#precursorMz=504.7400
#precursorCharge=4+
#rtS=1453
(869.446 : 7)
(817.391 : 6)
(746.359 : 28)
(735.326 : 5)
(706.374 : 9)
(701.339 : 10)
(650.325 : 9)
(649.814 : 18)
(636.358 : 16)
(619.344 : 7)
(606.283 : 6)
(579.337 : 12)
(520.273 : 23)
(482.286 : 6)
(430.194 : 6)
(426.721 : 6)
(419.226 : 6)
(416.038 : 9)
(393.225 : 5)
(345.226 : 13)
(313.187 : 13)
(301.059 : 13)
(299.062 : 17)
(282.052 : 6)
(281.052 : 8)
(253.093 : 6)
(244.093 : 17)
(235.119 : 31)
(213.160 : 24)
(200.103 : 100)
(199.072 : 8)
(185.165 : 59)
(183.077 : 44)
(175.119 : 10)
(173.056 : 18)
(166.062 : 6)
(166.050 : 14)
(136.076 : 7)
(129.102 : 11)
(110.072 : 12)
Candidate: AQLPHHDSYDSEGPHGLR
Match confidence: 99%
Cleavages seen: 9 of 17
Source protein: Gamma-glutamylaminecyclotransferase (GGACT, Q9BVM4)
Order not shown by the fragments: A1-Q2, P4-H5, H6-D10, S11-E12, G16-L17
Peaks accounted for: imm. H 110.072 | imm. Y 136.076 | y1 175.119 | b2-NH3 183.077 | b2 200.103 | b3 313.187 | y3 345.226 | y8++ 426.721 | y4 482.286 | y5 579.337 | y16+++ 606.283 | y6 636.358 | y13++ 735.326

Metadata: Origin (species): Homo sapiens. Fragment ions were generated by HCD.